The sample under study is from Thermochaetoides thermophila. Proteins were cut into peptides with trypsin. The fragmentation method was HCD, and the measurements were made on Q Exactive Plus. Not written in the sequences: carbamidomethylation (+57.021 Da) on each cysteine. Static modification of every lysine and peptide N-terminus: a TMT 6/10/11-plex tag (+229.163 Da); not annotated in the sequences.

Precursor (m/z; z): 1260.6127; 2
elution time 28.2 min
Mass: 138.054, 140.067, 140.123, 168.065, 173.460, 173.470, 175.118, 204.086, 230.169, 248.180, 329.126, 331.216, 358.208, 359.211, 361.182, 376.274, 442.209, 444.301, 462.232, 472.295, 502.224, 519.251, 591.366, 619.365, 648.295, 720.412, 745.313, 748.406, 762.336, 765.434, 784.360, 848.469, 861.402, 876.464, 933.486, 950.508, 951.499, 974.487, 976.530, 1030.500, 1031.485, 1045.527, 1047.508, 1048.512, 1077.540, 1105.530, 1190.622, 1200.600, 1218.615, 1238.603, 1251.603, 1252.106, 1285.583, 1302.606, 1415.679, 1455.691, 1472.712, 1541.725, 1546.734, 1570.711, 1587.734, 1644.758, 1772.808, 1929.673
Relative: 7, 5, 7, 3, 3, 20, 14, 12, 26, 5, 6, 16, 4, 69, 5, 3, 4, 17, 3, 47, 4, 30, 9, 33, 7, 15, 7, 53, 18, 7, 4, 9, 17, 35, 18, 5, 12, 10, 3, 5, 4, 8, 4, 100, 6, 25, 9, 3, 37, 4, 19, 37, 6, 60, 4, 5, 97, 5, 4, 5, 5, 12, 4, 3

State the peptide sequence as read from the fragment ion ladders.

The 2+ precursor at m/z 1260.6127 corresponds to a neutral mass of 2519.211 Da.

The y ions, taken from the C-terminus, build up from water plus a proton (19.018):
y1 175.118: +156.100 = R
y? 361.182: +186.064 = tentatively W, or A + D, or E + G, order unknown
y? 462.232: +101.050 = T
y? 519.251: +57.019 = G
y? 648.295: +129.044 = E
y? 762.336: +114.041 = N
y? 861.402: +99.066 = V
y? 974.487: +113.085 = L/I
y? 1045.527: +71.040 = A
y? 1302.606: +257.079 = tentatively C(+57.02) + P, order unknown
y? 1415.679: +113.073 = L/I
y? 1472.712: +57.033 = G
y? 1587.734: +115.022 = tentatively D
y? 1644.758: +57.024 = G
y? 1772.808: +128.050 = Q
What remains between the final y ion and the whole peptide (MH+)? 747.41 = an open gap

b fragments, read from the N-terminus, starting with one proton (1.007):
b1 359.211: +358.204 = E with the terminal +229.16
b2 472.295: +113.084 = L/I
b3 619.365: +147.070 = F
b4 748.406: +129.041 = E
b5 876.464: +128.058 = Q
b6 933.486: +57.022 = G
b7 1048.512: +115.026 = tentatively D
b8 1105.530: +57.018 = G
b9 1218.615: +113.085 = L/I
b? 1546.734: +328.119 = an open gap

Together the steps give ELFEQG[115.026]GL[257.079]ALVNEGT[186.064]R, with each open stretch written as its mass. L = Leu or Ile.

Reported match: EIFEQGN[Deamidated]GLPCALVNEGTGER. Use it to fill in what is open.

Gap 115.026 -> N[Deamidated] (115.027)
Gap 257.079 -> PC[Carbamidomethyl] (257.083)
Gap 186.064 -> GE (186.064)
Calculated mass 2519.217 Da; observed 2519.211 Da.

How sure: confident, 99%
Fragment matches:
1048.512 → b7
1472.712 → y14
359.211 → b1
1302.606 → y12
748.406 → b4
472.295 → b2
1218.615 → b9
1252.106 → precursor-NH3 2+
876.464 → b5
619.365 → b3
519.251 → y5
230.169 → whole tag
1105.530 → b8
1251.603 → precursor-H2O 2+
933.486 → b6
762.336 → y7
444.301 → a2
861.402 → y8
331.216 → a1
720.412 → a4
175.118 → y1
1644.758 → y16
974.487 → y9
1190.622 → a9
848.469 → a5
591.366 → a3
1045.527 → y10
648.295 → y6
745.313 → y7-NH3
329.126 → int. PCA
1285.583 → y12-NH3
1077.540 → a8
1570.711 → y15-NH3
1587.734 → y15
1030.500 → b7-H2O
361.182 → y3
1455.691 → y14-NH3
1772.808 → y17
1546.734 → b12
1031.485 → b7-NH3
442.209 → int. LPCA
502.224 → y5-NH3
1415.679 → y13
462.232 → y4
1200.600 → b9-H2O